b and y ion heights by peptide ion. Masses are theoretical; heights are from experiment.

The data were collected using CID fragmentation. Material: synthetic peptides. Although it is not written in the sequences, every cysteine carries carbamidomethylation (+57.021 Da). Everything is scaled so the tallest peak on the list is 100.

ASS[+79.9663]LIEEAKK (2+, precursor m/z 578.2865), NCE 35
275.208 : 11.0 y2+
302.669 : 1.0 y5++
326.075 : 9.0 b3+
346.245 : 31.0 y3+
359.211 : 4.0 y6++
415.753 : 40.0 y7++
439.159 : 5.0 b4+
475.287 : 38.0 y4+
499.252 : 64.0 y8++
505.234 : 2.0 b9++
542.768 : 12.0 y9++
552.243 : 18.0 b5+
604.330 : 94.0 y5+
681.286 : 4.0 b6+
717.414 : 62.0 y6+
810.328 : 4.0 b7+
830.498 : 100.0 y7+
881.365 : 7.0 b8+
997.497 : 6.0 y8+
1009.460 : 15.0 b9+

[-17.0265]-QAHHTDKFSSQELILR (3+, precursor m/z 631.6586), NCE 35
229.101 : 1.0 b4++
257.689 : 2.0 y4++
288.203 : 17.0 y2+
320.135 : 33.0 b3+
322.211 : 1.0 y5++
337.138 : 2.0 b6++
386.240 : 2.0 y6++
401.287 : 37.0 y3+
429.756 : 25.0 y7++
457.194 : 34.0 b4+
473.272 : 3.0 y8++
474.720 : 50.0 b8++
514.371 : 60.0 y4+
518.236 : 29.0 b9++
546.806 : 10.0 y9++
558.242 : 10.0 b5+
561.752 : 17.0 b10++
610.854 : 19.0 y10++
625.781 : 62.0 b11++
643.414 : 58.0 y5+
668.367 : 22.0 y11++
673.269 : 30.0 b6+
690.302 : 27.0 b12++
718.891 : 75.0 y12++
746.844 : 24.0 b13++
771.472 : 36.0 y6+
787.420 : 100.0 y13++
801.364 : 18.0 b7+
803.386 : 20.0 b14++
855.950 : 1.0 y14++
858.504 : 48.0 y7+
859.928 : 29.0 b15++
945.536 : 55.0 y8+
948.432 : 4.0 b8+
1035.464 : 4.0 b9+
1092.605 : 18.0 y9+
1122.496 : 1.0 b10+
1220.700 : 2.0 y10+
1335.727 : 1.0 y11+

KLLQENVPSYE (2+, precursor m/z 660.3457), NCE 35
311.124 : 7.0 y2+
355.270 : 2.0 b3+
483.329 : 2.0 b4+
495.209 : 88.0 y4+
586.819 : 12.0 b10++
594.277 : 4.0 y5+
612.372 : 2.0 b5+
708.320 : 1.0 y6+
726.414 : 3.0 b6+
825.483 : 100.0 b7+
837.362 : 3.0 y7+
922.536 : 1.0 b8+
965.421 : 3.0 y8+
1009.568 : 9.0 b9+
1078.505 : 1.0 y9+
1172.631 : 5.0 b10+

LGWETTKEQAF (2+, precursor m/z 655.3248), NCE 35
237.123 : 14.0 y2+
311.663 : 5.0 y5++
357.192 : 13.0 b3+
365.182 : 4.0 y3+
473.237 : 3.0 b8++
477.232 : 2.0 y8++
486.235 : 36.0 b4+
494.225 : 6.0 y4+
537.267 : 22.0 b9++
570.272 : 37.0 y9++
572.785 : 100.0 b10++
587.282 : 14.0 b5+
598.783 : 7.0 y10++
622.320 : 18.0 y5+
688.330 : 15.0 b6+
723.367 : 33.0 y6+
816.425 : 15.0 b7+
824.415 : 56.0 y7+
945.468 : 18.0 b8+
953.457 : 24.0 y8+
1073.526 : 53.0 b9+
1139.537 : 2.0 y9+
1144.563 : 18.0 b10+
1196.558 : 2.0 y10+

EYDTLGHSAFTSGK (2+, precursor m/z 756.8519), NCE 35
291.166 : 6.0 y3+
392.214 : 9.0 y4+
408.140 : 2.0 b3+
417.709 : 2.0 y8++
446.220 : 4.0 y9++
502.762 : 3.0 y10++
509.188 : 4.0 b4+
539.282 : 10.0 y5+
553.285 : 18.0 y11++
610.320 : 27.0 y6+
611.772 : 12.0 b11++
622.272 : 5.0 b5+
679.293 : 6.0 b6+
683.799 : 3.0 b13++
692.331 : 17.0 y13++
697.352 : 38.0 y7+
816.352 : 16.0 b7+
834.410 : 30.0 y8+
891.432 : 100.0 y9+
903.384 : 5.0 b8+
974.421 : 4.0 b9+
1004.516 : 21.0 y10+
1105.564 : 12.0 y11+
1121.490 : 10.0 b10+
1220.591 : 7.0 y12+
1222.537 : 4.0 b11+
1309.570 : 3.0 b12+
1366.591 : 3.0 b13+